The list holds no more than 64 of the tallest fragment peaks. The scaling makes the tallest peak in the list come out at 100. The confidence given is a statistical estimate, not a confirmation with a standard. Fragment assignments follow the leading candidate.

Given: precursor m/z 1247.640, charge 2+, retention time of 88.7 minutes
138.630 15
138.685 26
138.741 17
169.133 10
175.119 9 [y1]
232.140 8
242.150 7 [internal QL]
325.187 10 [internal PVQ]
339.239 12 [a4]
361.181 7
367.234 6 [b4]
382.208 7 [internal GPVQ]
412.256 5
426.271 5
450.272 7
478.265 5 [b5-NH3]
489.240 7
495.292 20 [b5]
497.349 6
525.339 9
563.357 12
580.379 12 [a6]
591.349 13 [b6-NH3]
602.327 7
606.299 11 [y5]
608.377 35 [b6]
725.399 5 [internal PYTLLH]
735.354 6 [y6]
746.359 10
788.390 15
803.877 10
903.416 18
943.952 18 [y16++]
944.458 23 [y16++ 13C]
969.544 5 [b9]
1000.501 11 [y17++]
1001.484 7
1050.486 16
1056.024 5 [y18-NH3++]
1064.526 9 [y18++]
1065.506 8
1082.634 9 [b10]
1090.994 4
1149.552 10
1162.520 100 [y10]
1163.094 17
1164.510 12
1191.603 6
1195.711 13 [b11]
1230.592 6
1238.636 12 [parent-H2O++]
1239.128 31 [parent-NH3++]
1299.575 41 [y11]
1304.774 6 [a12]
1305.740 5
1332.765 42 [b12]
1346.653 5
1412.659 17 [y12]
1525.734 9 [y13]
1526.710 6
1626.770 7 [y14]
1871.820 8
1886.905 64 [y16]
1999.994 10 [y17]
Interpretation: LGPVQLPYTLLHPNSEEGLTC[Carbamidomethyl]R - 0.99
PTMs: carbamidomethylation on C21; Theoretical neutral mass: 2493.2686 Da; Explained intensity: 66%; Cleavages seen: 11 of 21; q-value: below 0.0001; Precursor neutral mass: 2493.265 Da

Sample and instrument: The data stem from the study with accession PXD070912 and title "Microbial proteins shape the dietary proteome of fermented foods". Metaproteomic survey of 17 fermented foods, each analysed in triplicate, to measure how much microbial protein contributes to the food proteome. This subset holds three tempeh runs. Sample details: material: tempeh; extract: SDS lysate, S-Trap tryptic peptides. Proteins were proteolysed with trypsin. The spectra come from Orbitrap Exploris 480, and fragmentation was by HCD.